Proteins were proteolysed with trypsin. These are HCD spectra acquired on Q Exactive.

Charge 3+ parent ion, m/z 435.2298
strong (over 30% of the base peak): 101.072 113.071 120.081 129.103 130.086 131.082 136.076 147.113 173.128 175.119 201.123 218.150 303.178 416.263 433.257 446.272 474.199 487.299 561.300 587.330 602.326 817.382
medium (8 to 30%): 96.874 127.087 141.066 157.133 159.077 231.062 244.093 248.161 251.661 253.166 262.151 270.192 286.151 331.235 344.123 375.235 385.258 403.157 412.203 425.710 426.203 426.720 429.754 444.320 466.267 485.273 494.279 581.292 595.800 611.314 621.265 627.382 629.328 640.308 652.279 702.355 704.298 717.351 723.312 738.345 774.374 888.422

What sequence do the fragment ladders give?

The precursor ion at m/z 435.2298 carries charge 3+, so its neutral mass is 1302.668 Da.

y series, reading in from the C-terminus, initial value water plus a proton (19.018):
y1 175.119: +156.101 = R
y2 303.178: +128.059 = Q
y3 416.263: +113.085 = L/I
y4 487.299: +71.036 = A
y5 602.326: +115.027 = D
y6 717.351: +115.025 = perhaps D
y7 774.374: +57.023 = G
MH+ - last y ion: 529.30 = a gap, not read here

b fragments, read from the N-terminus, starting with one proton (1.007):
b2 270.192: +269.185 = a gap consistent with L/I + R
b3 433.257: +163.065 = Y
b5 587.330: +154.073 = a gap consistent with G + P
b6 702.355: +115.025 = perhaps D
b7 817.382: +115.027 = D
b8 888.422: +71.040 = A
MH+ less water exceeds the last b ion by 397.24, corresponding to a gap, not read here

b 433.257 plus y 774.374 differs from the neutral mass plus two protons by 97.05 = P

So far the sequence reads [gap 269.185]YPG[gap 115.025]DALQR, with masses in place of the unread parts. L stands for leucine or isoleucine, which have the same mass.

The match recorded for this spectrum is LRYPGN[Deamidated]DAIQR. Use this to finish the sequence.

LR weighs 269.185, for the gap of 269.185.
N[Deamidated] weighs 115.027, for the gap of 115.025.
Total: 1302.668 Da calculated, 1302.668 Da from the precursor.

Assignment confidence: very strong, 99%
What each peak is:
101.07: imm(Q)
127.09: b2-NH3^2+
136.08: imm(Y)
175.12: y1
253.17: b2-NH3
270.19: b2
286.15: y2-NH3
303.18: y2
416.26: y3
433.26: b3
487.30: y4
587.33: b5
595.80: y10^2+
602.33: y5
702.36: b6
717.35: y6
774.37: y7
817.38: b7
888.42: b8